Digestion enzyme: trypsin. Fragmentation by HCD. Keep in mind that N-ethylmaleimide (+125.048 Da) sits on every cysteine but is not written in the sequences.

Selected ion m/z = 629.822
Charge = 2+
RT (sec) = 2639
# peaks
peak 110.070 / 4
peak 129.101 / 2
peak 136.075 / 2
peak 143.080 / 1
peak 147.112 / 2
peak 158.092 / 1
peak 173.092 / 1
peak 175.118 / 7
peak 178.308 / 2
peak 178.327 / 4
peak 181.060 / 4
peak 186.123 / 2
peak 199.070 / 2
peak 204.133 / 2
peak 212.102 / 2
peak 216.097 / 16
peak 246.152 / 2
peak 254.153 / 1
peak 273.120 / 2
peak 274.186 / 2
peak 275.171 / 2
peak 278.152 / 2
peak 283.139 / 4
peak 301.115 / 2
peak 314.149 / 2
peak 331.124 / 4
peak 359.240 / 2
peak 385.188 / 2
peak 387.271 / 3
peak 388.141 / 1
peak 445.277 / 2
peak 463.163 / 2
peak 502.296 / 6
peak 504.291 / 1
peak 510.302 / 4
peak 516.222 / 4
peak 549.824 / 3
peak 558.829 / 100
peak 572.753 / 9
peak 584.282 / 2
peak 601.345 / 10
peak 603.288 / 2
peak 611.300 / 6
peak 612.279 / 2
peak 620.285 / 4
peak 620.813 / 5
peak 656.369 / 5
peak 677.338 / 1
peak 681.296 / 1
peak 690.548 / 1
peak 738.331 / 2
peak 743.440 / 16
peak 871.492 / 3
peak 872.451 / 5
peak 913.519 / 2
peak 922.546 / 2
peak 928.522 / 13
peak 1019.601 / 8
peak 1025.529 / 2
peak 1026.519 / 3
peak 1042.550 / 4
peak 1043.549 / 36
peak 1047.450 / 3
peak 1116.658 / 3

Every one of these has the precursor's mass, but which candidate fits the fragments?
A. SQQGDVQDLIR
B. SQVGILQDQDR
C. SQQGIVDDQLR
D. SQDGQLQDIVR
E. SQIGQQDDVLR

Answer: D
Matched fragment ions of the b and y series: 4 for A, 3 for B, 3 for C, 11 for D and 5 for E.

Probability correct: 99%
Ion assignments: 158.092 y_1-NH3, 175.118 y_1, 199.070 b_2-NH3, 216.097 b_2, 274.186 y_2, 301.115 int. QDG, 331.124 b_3, 387.271 y_3, 388.141 b_4, 502.296 y_4, 620.813 parent-H2O^2+, 743.440 y_6, 871.492 y_7, 928.522 y_8, 1025.529 y_9-H2O, 1026.519 y_9-NH3, 1043.549 y_9